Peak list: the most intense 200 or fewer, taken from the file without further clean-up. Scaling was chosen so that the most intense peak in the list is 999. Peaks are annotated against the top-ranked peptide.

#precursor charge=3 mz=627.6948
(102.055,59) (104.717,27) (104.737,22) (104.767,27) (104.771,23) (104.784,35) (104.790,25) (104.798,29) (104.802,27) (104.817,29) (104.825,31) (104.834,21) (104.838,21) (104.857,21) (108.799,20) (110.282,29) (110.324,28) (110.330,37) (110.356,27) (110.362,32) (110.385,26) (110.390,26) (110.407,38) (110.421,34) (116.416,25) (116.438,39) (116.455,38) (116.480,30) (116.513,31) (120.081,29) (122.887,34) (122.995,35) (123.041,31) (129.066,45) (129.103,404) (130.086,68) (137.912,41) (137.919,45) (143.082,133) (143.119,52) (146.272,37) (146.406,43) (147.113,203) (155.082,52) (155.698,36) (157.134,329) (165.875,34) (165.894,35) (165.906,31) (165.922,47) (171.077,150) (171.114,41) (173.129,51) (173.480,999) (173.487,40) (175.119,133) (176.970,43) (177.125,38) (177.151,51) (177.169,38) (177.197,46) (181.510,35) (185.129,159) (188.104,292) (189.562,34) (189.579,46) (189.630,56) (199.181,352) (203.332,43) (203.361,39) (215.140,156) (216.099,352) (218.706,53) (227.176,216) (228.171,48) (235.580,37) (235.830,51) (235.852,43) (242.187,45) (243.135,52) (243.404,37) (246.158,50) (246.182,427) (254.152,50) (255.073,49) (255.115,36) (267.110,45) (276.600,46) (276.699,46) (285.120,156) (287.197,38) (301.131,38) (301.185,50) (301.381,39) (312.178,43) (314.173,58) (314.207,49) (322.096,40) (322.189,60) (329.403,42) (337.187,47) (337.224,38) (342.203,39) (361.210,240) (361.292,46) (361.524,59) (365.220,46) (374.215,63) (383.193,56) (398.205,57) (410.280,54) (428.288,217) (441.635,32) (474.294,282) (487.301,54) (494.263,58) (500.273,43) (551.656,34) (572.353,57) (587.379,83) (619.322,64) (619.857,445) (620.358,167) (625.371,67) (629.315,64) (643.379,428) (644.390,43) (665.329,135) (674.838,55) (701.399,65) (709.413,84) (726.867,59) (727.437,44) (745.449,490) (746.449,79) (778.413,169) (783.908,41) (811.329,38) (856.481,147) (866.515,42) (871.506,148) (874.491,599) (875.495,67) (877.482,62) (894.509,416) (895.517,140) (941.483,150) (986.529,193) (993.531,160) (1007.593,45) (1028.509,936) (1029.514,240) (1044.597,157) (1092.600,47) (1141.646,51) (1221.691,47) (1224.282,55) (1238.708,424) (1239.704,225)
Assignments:
  147.113 y1
  246.182 y2
  361.210 y3
  474.294 y4
  587.379 y5
  745.449 y7
  874.491 y8
  1044.597 y10
  1141.646 y11
  1238.708 y12
  619.857 y12++
  216.099 b2
  643.379 b6
  894.509 b9
  1007.593 b10
  129.103 y1-H2O
  130.086 y1-NH3
  228.171 y2-H2O
  727.437 y7-H2O
  856.481 y8-H2O
  285.120 b3-H2O
  398.205 b4-H2O
  625.371 b6-H2O
  877.482 b9-NH3
  188.104 a2
  866.515 a9
  143.119 internal GI-CO
  155.082 internal PG
  171.114 internal GI
  199.181 internal II-CO
  215.140 internal TI
  227.176 internal II
  242.187 internal LK
  243.135 internal IE
  342.203 internal IID
  365.220 internal PPGI
  428.288 internal SLKV
  494.263 internal PPGIE
  102.055 E immonium
  620.358 y12++ isotope
  746.449 y7 isotope
  875.495 y8 isotope
  895.517 b9 isotope
  1239.704 y12 isotope
Best match: NTSLKVPPGIEGTIIDVK (high)
Modifications: none; Elemental formula: C84H145N21O27; Calculated monoisotopic mass: 1880.0619 Da; Matched intensity: 50%; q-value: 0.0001; Organism: Nitratidesulfovibrio vulgaris; Observed mass: 1880.063 Da; Stretches of unproven order: N1-T2, S3-V6, G12-T13

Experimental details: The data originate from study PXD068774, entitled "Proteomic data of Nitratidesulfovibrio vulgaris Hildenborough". Taxon: Nitratidesulfovibrio vulgaris str. Hildenborough. The study examines how the sulfonamide antibiotic sulfamethoxazole (SMX) affects the physiology and proteome of the sulfate-reducing bacterium Nitratidesulfovibrio vulgaris Hildenborough, which transforms SMX anaerobically. Triplicate cultures grown on hydrogen plus acetate with sulfate, with or without 100 µM SMX, and SMX cultures grown with lactate and sulfate were harvested in stationary phase for label-free shotgun proteomics. Cell pellets freeze-thaw lysed, deoxycholate, DTT/IAA, in-solution trypsin digestion, BSA spike, C18 ziptip desalting; nanoLC C18 120-min gradient, Orbitrap Fusion positive mode, CID MS2 in ion trap, label-free. Recorded for this sample: strain: Hildenborough DSM 644; material: whole cell pellet; treatment: no sulfamethoxazole; dose: 0 µM; medium: hydrogen, acetate, sulfate; time: day 31, late stationary phase; extract: tryptic digest of crude extract. The digest was prepared with trypsin. Instrument = Orbitrap Fusion; fragmentation = HCD.